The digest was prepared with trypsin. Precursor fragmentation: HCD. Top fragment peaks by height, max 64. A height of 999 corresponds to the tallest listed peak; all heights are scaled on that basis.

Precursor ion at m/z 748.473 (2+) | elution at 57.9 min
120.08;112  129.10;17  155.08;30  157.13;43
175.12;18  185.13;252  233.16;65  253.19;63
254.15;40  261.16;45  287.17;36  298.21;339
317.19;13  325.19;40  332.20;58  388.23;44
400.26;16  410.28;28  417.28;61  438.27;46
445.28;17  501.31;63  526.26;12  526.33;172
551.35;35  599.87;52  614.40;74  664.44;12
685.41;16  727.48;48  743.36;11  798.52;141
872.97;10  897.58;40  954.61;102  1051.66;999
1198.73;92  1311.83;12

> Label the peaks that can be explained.
y1 175.12
y3 317.19
y4 388.23
y5 501.31
y6 614.40
y7 727.48
y8 798.52
y10 954.61
y11 1051.66
y11++ 526.33
y12 1198.73
y12++ 599.87
b2 185.13
b3 298.21
b4 445.28
a2 157.13
a4 417.28
internal PG 155.08
internal LF-CO 233.16
internal PGV 254.15
internal LF 261.16
internal PGVA 325.19
internal ALF 332.20
internal PGVAL 438.27
internal PGVALL 551.35
F immonium 120.08

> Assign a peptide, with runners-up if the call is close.
LALFPGVALLLAAAR (confidence 0.99)

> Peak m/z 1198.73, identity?
You are looking at y12 at m/z 1198.73, which corresponds to the last 12 residues (FPGVALLLAAAR), charge 1+.

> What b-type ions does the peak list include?
b2, b3 and b4.

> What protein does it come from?
Protein disulfide-isomerase A3 (PDIA3, P30101), residues 6 to 20.